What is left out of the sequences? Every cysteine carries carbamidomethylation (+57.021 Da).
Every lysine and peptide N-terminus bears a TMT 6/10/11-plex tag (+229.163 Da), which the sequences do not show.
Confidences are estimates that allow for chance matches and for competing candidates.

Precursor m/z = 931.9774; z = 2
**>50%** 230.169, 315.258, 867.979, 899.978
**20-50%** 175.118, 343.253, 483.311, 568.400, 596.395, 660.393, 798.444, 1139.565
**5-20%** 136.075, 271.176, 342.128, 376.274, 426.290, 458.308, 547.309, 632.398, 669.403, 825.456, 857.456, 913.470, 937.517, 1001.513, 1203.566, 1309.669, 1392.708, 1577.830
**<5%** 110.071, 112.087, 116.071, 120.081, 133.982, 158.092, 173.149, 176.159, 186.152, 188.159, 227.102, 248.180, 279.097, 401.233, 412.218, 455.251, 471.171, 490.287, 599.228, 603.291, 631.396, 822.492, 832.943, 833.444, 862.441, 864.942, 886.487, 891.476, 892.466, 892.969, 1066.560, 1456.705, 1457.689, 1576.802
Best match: IM[Oxidation]GIPEDEQM[Oxidation]GLLR (99%)
Mods: oxidation on M2 and oxidation on M10
Elemental formula: C76[13C]4H136N19[15N]O26S2
Monoisotopic mass: 1861.9481 Da
Bond coverage: 8 of 13
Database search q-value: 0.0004
Species: Mus musculus
Measured neutral mass: 1861.940 Da
Order not fixed by the main ion series: P5-E6, E8-M10, G11-L13
Assigned peaks:
- 112.09: immonium R-NH3
- 158.09: y1-NH3
- 175.12: y1
- 230.17: tag ion
- 271.18: y2-NH3
- 315.26: a1
- 342.13: int PED
- 343.25: b1
- 426.29: b2-CH4SO
- 458.31: y4
- 471.17: int PEDE
- 483.31: b3-CH4SO
- 490.29: b2
- 547.31: b3
- 596.40: b4-CH4SO
- 599.23: int PEDEQ
- 632.40: a4
- 660.39: b4
- 669.40: y6-CH4SO
- 798.44: y7-CH4SO
- 822.49: b6-CH4SO
- 862.44: y7
- 886.49: b6
- 899.98: parent-CH4SO²⁺
- 913.47: y8-CH4SO
- 937.52: b7-CH4SO
- 1001.51: b7
- 1066.56: b8-CH4SO
- 1139.57: y10-CH4SO
- 1203.57: y10
- 1309.67: y12-CH4SO
- 1456.71: y13-CH4SO

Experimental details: The sample originates from Mus musculus. Conditions of this sample: material: CD4+ T cell blasts; extract: streptavidin affinity purification; mixed: p110δ-AviTag vs control pull-down, unstimulated vs TCR-stimulated. Protein cleavage by trypsin. How were the spectra acquired? On Q Exactive Plus, using HCD.